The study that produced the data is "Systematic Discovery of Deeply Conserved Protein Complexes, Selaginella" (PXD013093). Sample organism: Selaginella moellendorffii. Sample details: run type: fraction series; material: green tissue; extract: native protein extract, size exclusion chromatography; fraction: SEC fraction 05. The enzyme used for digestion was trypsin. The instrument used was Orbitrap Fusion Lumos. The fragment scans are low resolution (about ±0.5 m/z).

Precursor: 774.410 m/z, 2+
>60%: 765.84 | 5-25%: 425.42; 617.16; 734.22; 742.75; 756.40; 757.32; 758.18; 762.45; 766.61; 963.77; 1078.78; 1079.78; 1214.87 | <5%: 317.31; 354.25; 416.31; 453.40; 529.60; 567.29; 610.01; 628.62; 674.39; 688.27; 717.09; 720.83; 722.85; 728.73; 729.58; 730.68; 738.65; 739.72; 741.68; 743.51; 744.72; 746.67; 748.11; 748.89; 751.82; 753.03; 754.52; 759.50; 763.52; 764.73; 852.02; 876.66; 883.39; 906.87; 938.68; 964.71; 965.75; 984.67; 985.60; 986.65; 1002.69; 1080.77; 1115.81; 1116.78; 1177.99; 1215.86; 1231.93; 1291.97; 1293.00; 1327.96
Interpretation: QQNVDSM[+15.9949]TVLVLGK
Conf.: very high
PTMs: oxidation on M7 | Intensity explained: 48% | Bonds covered: 9 of 13 | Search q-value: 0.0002 | Observed mass: 1546.805 Da
Peak assignments: 317.31 y3, 354.25 b3-NH3, 416.31 y4, 453.40 b4-NH3, 529.60 y5, 567.29 b5-H2O, 628.62 y6, 729.58 y7, 765.84 prec-H2O(2+), 876.66 y8, 963.77 y9, 964.71 y9 M+1, 1078.78 y10, 1115.81 b10-NH3, 1116.78 b10-NH3 M+1, 1214.87 b11-NH3, 1215.86 b11-NH3 M+1, 1231.93 b11, 1291.97 y12, 1293.00 y12 M+1, 1327.96 b12-NH3